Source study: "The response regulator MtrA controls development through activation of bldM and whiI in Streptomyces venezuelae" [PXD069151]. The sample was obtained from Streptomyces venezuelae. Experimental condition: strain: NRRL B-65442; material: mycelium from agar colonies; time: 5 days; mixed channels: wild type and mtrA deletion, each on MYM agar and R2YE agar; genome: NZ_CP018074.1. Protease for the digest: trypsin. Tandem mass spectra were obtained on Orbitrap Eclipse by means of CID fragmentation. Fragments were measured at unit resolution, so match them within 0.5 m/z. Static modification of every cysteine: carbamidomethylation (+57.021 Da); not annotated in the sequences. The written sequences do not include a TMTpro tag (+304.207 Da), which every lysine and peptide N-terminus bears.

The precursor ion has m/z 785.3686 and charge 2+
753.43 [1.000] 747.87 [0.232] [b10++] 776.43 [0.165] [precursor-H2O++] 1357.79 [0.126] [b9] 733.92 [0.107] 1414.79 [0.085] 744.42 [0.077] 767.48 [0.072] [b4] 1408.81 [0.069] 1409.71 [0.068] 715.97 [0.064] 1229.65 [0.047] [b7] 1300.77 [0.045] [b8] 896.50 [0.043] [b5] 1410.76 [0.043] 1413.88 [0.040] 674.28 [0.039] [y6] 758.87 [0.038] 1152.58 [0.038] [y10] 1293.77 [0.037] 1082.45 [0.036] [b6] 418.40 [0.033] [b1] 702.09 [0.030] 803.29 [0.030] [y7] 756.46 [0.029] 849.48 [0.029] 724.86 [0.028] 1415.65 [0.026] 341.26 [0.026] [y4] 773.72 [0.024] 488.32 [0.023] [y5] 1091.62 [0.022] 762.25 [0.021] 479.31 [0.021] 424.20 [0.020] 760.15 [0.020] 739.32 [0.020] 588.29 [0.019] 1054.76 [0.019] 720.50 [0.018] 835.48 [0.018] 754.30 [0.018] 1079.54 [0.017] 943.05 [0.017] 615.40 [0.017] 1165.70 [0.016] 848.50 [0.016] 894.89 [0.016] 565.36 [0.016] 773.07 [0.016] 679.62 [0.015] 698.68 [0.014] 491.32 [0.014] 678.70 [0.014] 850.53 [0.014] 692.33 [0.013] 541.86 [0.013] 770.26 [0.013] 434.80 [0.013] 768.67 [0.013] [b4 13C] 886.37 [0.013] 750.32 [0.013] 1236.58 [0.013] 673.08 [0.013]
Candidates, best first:
1) IFSDEWM[Oxidation]AGHG, probability 99%
Modified residues: oxidation on M7 | Formula: C64[13C]7H101N15[15N]2O21S | Theoretical neutral mass: 1568.7254 Da | Precursor error: -1.8 ppm | Bond coverage: 8 of 10 | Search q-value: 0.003 | Observed mass: 1568.723 Da | Order not shown by the fragments: F2-D4